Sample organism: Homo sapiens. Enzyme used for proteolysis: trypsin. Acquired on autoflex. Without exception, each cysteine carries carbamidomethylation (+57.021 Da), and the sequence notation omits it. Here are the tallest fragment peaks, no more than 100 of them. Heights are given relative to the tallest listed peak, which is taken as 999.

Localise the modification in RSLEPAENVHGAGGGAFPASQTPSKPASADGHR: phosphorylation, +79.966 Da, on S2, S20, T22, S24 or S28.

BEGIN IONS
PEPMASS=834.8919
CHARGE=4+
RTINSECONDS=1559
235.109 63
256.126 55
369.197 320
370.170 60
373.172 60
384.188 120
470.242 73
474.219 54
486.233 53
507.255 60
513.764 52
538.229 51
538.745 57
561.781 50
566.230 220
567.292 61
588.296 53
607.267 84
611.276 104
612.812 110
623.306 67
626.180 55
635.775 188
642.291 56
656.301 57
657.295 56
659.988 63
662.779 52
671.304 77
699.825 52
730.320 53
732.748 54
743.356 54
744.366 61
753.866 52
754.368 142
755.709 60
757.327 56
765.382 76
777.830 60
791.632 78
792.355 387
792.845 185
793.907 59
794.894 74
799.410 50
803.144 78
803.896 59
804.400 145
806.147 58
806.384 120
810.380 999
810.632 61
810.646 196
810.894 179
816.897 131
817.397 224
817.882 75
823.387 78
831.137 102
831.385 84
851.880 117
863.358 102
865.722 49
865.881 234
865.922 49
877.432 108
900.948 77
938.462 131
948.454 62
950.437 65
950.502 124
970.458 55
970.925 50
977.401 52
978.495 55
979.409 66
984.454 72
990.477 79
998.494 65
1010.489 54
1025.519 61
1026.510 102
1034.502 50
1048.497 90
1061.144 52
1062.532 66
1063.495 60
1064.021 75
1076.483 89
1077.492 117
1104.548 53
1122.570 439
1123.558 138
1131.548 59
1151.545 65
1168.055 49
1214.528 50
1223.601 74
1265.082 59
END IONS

The assignment to S2 agrees with b4 at 566.230, b16^2 at 792.355 and b17^2 at 865.881, while the assignment to S20 does not. S2 accounts for b4 at 566.230, b16^2 at 792.355 and b17^2 at 865.881, which T22 cannot do. The signal assigned to b16^2 at 792.355, b17^2 at 865.881 and y11 at 1122.570 is compatible with S2 and not with S24. The site is S2, and the peptide is written RS[Phospho]LEPAENVHGAGGGAFPASQTPSKPASADGHR.

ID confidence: firm
Interpreted peaks: 810.380 y8, 1122.570 y11, 792.355 b16^2, 369.197 y3, 865.881 b17^2, 817.397 b17-H3PO4^2 iso1, 566.230 b4, 635.775 b11^2, 754.368 y24^3, 938.462 y9, 816.897 b17-H3PO4^2, 384.188 internal PASQ, 1077.492 b9 iso1, 877.432 y17^2, 863.358 b7, 1076.483 b9, 607.267 b10^2, 671.304 b12^2, 900.948 b19-H3PO4^2, 765.382 b7-H3PO4, 794.894 y16-H2O^2, 1223.601 y12, 984.454 b20-H2O^2, 1062.532 y23^2, 998.494 y21^2, 1025.519 y10, 803.896 y16^2, 538.745 b9^2, 642.291 y6, 256.126 internal PAS, 978.495 b9-H3PO4, 743.356 b16-H3PO4^2, 1104.548 y11-H2O, 977.401 b8, 662.779 b12-NH3^2, 699.825 b13^2, 538.229 y5-NH3, 561.781 y11^2